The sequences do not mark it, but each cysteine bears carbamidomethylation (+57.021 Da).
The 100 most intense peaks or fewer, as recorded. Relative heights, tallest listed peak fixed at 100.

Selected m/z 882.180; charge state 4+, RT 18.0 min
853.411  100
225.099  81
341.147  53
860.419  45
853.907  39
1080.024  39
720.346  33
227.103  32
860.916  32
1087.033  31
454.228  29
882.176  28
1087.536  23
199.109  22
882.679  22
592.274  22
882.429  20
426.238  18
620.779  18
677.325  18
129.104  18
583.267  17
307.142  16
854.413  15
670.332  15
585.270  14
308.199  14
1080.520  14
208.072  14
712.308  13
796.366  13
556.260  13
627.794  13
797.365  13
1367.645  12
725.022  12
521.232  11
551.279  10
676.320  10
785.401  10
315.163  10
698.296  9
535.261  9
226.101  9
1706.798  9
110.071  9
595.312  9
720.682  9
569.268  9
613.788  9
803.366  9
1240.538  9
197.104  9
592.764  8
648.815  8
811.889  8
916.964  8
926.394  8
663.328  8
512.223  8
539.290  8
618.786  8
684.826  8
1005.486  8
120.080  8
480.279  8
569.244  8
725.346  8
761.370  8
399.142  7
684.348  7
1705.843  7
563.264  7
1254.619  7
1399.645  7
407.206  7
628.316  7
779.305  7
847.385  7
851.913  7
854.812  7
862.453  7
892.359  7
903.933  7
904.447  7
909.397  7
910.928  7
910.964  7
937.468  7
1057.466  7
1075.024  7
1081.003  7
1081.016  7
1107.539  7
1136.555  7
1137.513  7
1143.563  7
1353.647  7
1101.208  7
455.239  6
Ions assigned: 110.071 -> imm. H | 120.080 -> imm. F | 129.104 -> y1-18 | 197.104 -> a2 | 225.099 -> b2 | 226.101 -> b2+i | 307.142 -> y2 | 308.199 -> LPP internal | 341.147 -> PEN internal | 454.228 -> IPEN internal | 480.279 -> PPLTA internal | 535.261 -> y4 | 551.279 -> PENLP internal | 563.264 -> y9^2 | 569.244 -> b5 | 585.270 -> b10^2 | 595.312 -> PPLTAD internal | 620.779 -> b11^2 | 677.325 -> b12^2 | 698.296 -> b6 | 725.022 -> y19^3 | 803.366 -> y14-17^2 | 811.889 -> y14^2 | 847.385 -> b15^2 | 851.913 -> y15-17^2 | 860.419 -> y15^2 | 860.916 -> y15^2+i | 882.176 -> p^4 | 882.429 -> p^4+i | 882.679 -> p^4+2i | 903.933 -> b16^2 | 916.964 -> y16^2 | 926.394 -> b8 | 1087.033 -> y19^2 | 1087.536 -> y19^2+i | 1101.208 -> y29^3 | 1143.563 -> b21^2 | 1240.538 -> b11 | 1353.647 -> b12
Candidates:
1. SHCIAEVEKDAIPENLPPLTADFAEDKD(me)VCK - 0.35
2. SHCIAEVEKDAIPENLPPLTADFAEDK(me)DVCK - 0.30
3. SHCIAEVEKDAIPENLPPLTADFAE(me)DKDVCK - 0.10
4. SHCIAEVEKDAIPENLPPLTADFAED(me)KDVCK - 0.10
5. none of these - 0.15
Same sequence; the site is what is uncertain.
From protein: Albumin (ALB, P02769) | Position in protein: 310-340 | Species: Bos taurus

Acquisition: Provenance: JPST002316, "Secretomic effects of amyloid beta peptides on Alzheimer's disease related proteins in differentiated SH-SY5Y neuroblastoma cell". Species: Homo sapiens. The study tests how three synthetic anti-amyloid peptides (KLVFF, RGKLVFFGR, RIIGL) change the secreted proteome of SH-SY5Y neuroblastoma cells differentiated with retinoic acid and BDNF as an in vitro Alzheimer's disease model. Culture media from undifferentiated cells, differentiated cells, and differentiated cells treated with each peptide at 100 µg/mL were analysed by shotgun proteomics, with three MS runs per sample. Recorded for this sample: strain: SH-SY5Y; material: culture medium (secretome); treatment: none; medium: DMEM with 10% FBS; method: nanoLC ZenoTOF 7600 DDA. The digesting enzyme was trypsin.